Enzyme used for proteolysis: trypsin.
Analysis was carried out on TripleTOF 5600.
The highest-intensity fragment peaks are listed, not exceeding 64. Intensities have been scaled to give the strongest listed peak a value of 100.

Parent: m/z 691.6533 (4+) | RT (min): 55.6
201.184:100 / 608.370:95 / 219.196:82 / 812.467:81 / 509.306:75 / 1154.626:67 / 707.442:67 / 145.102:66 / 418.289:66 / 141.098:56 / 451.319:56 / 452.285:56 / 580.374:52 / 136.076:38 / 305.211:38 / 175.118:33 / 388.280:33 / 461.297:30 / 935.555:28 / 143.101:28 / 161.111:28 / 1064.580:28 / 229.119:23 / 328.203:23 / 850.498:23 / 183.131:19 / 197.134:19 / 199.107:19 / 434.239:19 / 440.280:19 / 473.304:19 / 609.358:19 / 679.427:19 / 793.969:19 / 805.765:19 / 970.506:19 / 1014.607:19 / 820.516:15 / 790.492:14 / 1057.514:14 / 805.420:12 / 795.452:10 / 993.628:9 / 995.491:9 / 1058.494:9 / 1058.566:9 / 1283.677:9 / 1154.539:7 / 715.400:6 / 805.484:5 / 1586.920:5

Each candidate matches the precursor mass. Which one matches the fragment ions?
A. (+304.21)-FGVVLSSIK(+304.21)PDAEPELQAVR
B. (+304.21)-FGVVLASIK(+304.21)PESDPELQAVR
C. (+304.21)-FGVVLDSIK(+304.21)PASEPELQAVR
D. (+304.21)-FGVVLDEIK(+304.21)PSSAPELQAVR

D, namely (+304.21)-FGVVLDEIK(+304.21)PSSAPELQAVR. Looking at matched b and y ions, we get 8 for A, 8 for B, 9 for C and 15 for D.

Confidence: 0.99
Peak annotations:
y1 175.12
internal LD 229.12
tag ion 305.21
y3-NH3 328.20
b1 452.29
b2 509.31
a3 580.37
b3 608.37
b4 707.44
y6 715.40
y12++ 793.97
y7-NH3 795.45
b9++ 805.48
y7 812.47
b5 820.52
y13++ 850.50
b6 935.56
b7 1064.58
y11 1154.63
y12 1586.92